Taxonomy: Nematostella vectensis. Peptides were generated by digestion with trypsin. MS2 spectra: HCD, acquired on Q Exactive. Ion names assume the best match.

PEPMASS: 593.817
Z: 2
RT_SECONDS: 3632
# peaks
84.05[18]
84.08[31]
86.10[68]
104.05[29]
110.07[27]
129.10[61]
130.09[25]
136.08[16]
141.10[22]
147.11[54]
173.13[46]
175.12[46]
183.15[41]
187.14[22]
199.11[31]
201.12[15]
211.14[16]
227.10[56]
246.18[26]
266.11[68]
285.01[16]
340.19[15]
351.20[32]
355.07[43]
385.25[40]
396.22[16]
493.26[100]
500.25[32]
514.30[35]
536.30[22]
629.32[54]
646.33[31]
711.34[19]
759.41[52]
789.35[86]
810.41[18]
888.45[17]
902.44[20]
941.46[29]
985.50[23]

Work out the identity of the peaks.
86.10 = imm L/I, 129.10 = y1-H2O, 147.11 = y1, 84.08 = imm K-NH3, 104.05 = imm M, 941.46 = b8, 246.18 = y2, 130.09 = y1-NH3, 536.30 = y9++, 711.34 = b6, 810.41 = b7

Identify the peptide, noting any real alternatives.
DRPNLDVMVK
Confidence: 0.99